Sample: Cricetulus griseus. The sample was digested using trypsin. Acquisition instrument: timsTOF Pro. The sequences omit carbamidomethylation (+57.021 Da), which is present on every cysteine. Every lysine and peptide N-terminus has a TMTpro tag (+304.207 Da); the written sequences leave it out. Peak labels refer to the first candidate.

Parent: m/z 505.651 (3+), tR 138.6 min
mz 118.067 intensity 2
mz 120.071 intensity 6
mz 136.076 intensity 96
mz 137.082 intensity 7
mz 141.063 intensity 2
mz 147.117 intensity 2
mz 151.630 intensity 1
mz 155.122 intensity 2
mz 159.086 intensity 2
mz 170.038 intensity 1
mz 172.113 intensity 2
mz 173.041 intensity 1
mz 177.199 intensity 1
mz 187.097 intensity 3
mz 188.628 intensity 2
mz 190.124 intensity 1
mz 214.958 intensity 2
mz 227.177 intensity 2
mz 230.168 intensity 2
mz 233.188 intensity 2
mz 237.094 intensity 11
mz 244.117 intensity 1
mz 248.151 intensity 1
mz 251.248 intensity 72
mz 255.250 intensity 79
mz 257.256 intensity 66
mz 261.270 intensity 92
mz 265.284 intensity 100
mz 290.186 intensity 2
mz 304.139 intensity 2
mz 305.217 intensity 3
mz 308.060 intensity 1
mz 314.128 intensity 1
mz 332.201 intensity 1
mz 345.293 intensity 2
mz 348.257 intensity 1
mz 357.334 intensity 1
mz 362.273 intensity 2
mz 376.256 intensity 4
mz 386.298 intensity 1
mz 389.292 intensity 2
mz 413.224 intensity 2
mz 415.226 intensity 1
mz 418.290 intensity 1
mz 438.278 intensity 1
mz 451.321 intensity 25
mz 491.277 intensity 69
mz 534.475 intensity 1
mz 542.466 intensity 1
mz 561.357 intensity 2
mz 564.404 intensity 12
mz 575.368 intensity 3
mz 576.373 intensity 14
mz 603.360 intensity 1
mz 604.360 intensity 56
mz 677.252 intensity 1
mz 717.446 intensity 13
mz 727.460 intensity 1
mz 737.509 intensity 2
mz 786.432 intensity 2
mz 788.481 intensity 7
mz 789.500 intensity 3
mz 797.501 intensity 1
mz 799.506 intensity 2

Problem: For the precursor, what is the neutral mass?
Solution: M = (m/z − 1.00728) × 3 = 1513.931 Da.

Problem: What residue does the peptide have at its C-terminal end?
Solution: The residue is lysine (K).

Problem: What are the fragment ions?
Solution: {"y1 +K": 451.321, "y2 +L": 564.404, "y3 +Y": 727.460, "b1 +A": 376.256, "b2 +D": 491.277, "b3 +L": 604.360, "b4 +I": 717.446, "b5 +A": 788.481, "a1": 348.257, "a3": 576.373, "immonium Y": 136.076}

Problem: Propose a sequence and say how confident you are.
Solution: ADLIAYLK
How sure: 99%

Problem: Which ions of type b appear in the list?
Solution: b1, b2, b3, b4 and b5.

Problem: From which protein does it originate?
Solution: Cytochrome c-like (LOC103164112, A0A9J7GVG4), residues 93 to 100; the same sequence is also encoded elsewhere (other genes: 3).

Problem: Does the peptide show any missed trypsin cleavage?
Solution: No.